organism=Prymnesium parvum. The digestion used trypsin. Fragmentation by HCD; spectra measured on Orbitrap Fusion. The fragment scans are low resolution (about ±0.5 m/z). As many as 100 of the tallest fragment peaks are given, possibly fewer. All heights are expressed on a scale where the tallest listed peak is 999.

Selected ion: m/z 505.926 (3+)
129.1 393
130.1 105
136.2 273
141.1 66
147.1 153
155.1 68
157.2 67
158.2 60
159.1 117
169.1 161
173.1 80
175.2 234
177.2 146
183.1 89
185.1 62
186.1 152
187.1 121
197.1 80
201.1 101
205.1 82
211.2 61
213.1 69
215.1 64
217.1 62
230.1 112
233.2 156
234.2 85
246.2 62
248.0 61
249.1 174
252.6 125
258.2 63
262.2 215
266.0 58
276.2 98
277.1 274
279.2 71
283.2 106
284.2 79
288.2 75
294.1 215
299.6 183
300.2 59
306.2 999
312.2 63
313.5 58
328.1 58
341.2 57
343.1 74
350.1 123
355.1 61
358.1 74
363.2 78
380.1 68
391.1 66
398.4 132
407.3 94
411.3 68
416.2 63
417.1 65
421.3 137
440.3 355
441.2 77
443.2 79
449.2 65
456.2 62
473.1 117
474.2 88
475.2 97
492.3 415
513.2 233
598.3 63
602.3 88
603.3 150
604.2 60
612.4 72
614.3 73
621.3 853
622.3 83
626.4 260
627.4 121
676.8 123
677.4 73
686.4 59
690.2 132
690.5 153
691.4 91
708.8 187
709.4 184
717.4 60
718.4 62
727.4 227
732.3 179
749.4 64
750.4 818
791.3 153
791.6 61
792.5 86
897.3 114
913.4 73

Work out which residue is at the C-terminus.
Lysine (K).

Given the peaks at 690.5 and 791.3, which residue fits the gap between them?
The gap amounts to 100.8; the matching residue is threonine (T) at residue mass 101.0.

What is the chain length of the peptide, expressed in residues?
Length: 14 residues.

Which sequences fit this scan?
- VPGKDDITGEPLM(+15.99)K [almost certain, 99%]

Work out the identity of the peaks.
y1-H2O 129.1; y1 147.1; a2 169.1; b2 197.1; b5++ 249.1; y2-H2O 276.2; y2-NH3 277.1; y2 294.1; b7++ 363.2; y3 407.3; y13+++ 473.1; b6 612.4; y6 690.5; y13++ 708.8; y7 791.3